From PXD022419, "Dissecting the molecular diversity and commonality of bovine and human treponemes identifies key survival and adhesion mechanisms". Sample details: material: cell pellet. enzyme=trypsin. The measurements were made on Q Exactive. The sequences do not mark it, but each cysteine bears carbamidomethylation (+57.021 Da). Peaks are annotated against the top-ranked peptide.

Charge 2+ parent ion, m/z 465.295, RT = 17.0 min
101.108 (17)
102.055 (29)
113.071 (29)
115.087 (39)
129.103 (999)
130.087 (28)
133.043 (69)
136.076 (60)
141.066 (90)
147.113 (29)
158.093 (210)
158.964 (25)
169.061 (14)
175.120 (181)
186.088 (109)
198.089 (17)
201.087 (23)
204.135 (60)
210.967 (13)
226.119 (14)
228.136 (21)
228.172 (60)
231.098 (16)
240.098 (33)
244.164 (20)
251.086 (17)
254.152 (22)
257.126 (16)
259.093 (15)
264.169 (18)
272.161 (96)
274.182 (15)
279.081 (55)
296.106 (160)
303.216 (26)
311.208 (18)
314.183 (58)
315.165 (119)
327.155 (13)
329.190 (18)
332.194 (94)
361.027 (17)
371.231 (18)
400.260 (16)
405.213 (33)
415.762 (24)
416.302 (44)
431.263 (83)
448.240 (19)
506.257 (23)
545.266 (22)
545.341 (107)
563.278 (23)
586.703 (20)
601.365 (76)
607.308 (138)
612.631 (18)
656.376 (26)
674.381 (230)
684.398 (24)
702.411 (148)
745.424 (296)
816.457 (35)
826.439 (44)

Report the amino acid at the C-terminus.
Residue: lysine (K).

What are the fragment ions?
Imm-K 101.108
y1-H2O 129.103
y1-NH3 130.087
y1 147.113
y2 204.135
b2 228.172
b3-H2O 311.208
y3-H2O 314.183
y3-NH3 315.165
y3 332.194
y8^2 415.762
y4 431.263
y6 601.365
y7-H2O 684.398
y7 702.411

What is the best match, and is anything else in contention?
1. VKTGIVQGK - 0.99
Probable co-eluting peptide: NAAEELKR (2+, m/z 465.76): y1 175.120, b2 186.088, b3 257.126, y2 303.216, y3 416.302, y4 545.341, y5 674.381, y6 745.424, y7 816.457